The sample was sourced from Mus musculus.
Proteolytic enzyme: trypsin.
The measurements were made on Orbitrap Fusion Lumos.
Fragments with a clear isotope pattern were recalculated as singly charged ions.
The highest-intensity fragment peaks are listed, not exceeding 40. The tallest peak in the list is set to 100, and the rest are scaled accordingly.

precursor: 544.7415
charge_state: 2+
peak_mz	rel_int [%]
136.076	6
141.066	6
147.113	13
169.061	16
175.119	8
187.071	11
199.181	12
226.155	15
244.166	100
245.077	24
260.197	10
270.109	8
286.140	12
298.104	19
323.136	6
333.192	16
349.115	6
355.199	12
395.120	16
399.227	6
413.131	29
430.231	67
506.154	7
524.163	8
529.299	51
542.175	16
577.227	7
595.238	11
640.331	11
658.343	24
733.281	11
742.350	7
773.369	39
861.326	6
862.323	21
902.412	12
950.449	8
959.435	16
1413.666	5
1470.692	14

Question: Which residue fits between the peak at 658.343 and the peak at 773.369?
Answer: It works out to 115.026, which fits aspartate (D) (residue mass 115.027).

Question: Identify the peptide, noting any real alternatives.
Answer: EGEDEVGEPK (very strong)

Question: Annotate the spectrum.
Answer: 147.113: y1, 244.166: y2, 430.231: y4, 529.299: y5, 658.343: y6, 773.369: y7, 902.412: y8, 959.435: y9, 187.071: b2, 226.155: y2-H2O, 355.199: y3-H2O, 640.331: y6-H2O, 169.061: b2-H2O, 298.104: b3-H2O, 413.131: b4-H2O, 542.175: b5-H2O, 245.077: internal-ED, 286.140: internal-EVG

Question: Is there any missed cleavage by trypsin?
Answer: The peptide contains none.